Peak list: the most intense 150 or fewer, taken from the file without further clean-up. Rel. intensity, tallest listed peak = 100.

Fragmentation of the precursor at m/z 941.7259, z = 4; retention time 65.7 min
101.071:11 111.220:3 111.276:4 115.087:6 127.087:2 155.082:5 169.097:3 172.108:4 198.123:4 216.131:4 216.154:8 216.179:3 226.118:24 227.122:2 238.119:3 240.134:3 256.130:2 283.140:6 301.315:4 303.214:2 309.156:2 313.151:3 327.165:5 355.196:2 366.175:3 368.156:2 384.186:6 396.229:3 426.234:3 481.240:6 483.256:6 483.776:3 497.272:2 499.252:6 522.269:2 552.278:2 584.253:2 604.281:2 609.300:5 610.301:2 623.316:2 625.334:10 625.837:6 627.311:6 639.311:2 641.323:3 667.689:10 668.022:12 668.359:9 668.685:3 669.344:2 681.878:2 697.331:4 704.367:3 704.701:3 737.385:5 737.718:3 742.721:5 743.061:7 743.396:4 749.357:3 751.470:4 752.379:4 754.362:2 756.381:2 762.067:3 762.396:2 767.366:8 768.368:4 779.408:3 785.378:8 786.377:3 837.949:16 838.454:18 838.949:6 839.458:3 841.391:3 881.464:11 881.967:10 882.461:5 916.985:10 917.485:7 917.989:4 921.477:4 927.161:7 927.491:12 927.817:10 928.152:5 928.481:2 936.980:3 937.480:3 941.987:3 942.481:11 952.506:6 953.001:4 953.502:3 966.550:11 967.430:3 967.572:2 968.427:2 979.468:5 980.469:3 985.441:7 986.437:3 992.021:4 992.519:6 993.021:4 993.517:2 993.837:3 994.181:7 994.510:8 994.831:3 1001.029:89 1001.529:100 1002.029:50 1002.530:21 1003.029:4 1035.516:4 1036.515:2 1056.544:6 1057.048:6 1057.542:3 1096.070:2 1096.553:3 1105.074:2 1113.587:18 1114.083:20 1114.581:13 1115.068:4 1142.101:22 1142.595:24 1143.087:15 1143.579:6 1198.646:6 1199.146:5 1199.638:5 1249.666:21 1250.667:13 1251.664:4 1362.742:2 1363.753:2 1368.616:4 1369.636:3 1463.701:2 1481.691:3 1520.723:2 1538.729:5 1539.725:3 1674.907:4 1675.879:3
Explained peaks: 303.214: y2+ +RK, 966.550: y8+, 483.776: y8++, 1249.666: y11+ +PAD, 625.334: y11++, 1362.742: y12+ +L, 681.878: y12++, 1674.907: y15+ +PSQ, 837.949: y15++, 881.464: y16++ +S, 916.985: y17++ +A, 952.506: y18++ +A, 1001.029: y19++ +P, 667.689: y19+++, 1113.587: y21++ +PQ, 742.721: y21+++, 1142.101: y22++ +G, 1198.646: y23++ +L, 927.161: y27+++, 993.837: y29+++ +PC, 499.252: b6+, 627.311: b7+ +Q, 785.378: b9+ +GT, 985.441: b11+ +PC, 1368.616: b15+, 1481.691: b16+ +L, 1538.729: b17+ +G, 737.385: y13-NH3++, 992.021: y19-H2O++, 992.519: y19-NH3++, 1056.544: y20-NH3++, 1105.074: y21-NH3++, 368.156: b5-H2O+, 481.240: b6-H2O+, 609.300: b7-H2O+, 767.366: b9-H2O+, 967.430: b11-H2O+, 1463.701: b16-H2O+, 1520.723: b17-H2O+, 127.087: int(PG-CO), 155.082: int(PG), 169.097: int(PA), 198.123: int(PQ-CO), 226.118: int(PQ), 238.119: int(GTP-H2O), 240.134: int(PAA), 256.130: int(GTP), 283.140: int(GPQ), 313.151: int(PSQ), 327.165: int(PAAS), 355.196: int(PGSI), 384.186: int(QGTP), 426.234: int(PSQL), 483.256: int(PGSIQ), 497.272: int(PGTQL), 552.278: int(PQPAAS), 584.253: int(PCPGTQ), 101.071: immonium Q, 227.122: int(PQ) M+1, 610.301: b7-H2O+ M+1, 625.837: y11++ M+1, 668.022: y19+++ M+1, 668.359: y19+++ M+2, 743.061: y21+++ M+1, 743.396: y21+++ M+2, 768.368: b9-H2O+ M+1, 786.377: b9+ M+1, 838.454: y15++ M+1, 838.949: y15++ M+2, 839.458: y15++ M+3, 881.967: y16++ M+1, 917.485: y17++ M+1, 917.989: y17++ M+2, 927.491: y27+++ M+1, 927.817: y27+++ M+2, 928.152: y27+++ M+3, 953.001: y18++ M+1, 953.502: y18++ M+2, 968.427: b11-H2O+ M+1, 986.437: b11+ M+1, 993.021: y19-NH3++ M+1, 993.517: y19-NH3++ M+2, 1001.529: y19++ M+1, 1002.029: y19++ M+2, 1002.530: y19++ M+3, 1057.048: y20-NH3++ M+1, 1057.542: y20-NH3++ M+2, 1114.083: y21++ M+1, 1114.581: y21++ M+2, 1142.595: y22++ M+1, 1143.087: y22++ M+2, 1143.579: y22++ M+3, 1199.146: y23++ M+1, 1199.638: y23++ M+2, 1250.667: y11+ M+1, 1251.664: y11+ M+2, 1363.753: y12+ M+1, 1539.725: b17+ M+1
Hits:
1. GSPGSIQGTPCPGTQLGPQPAASPSQLPADQSPHTLRK, probable, 90%
Mods: none
Precursor mass error: -0.1 ppm
Backbone bonds with an ion: 16 of 37
Protein match: Rho GTPase-activating protein 44 (Arhgap44, Q5SSM3)
Position in protein: 605-642
Measured neutral mass: 3762.874 Da

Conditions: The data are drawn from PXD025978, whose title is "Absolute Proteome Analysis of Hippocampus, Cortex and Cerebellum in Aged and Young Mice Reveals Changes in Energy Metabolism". The sample originates from Mus musculus. Brain regions lysed in SDS; MED FASP digestion with LysC then trypsin without cysteine alkylation; LC-MS/MS on Q Exactive HF; MaxQuant analysis with total protein approach quantification. For digestion, trypsin was used. The instrument was Q Exactive HF, and the fragmentation method was HCD.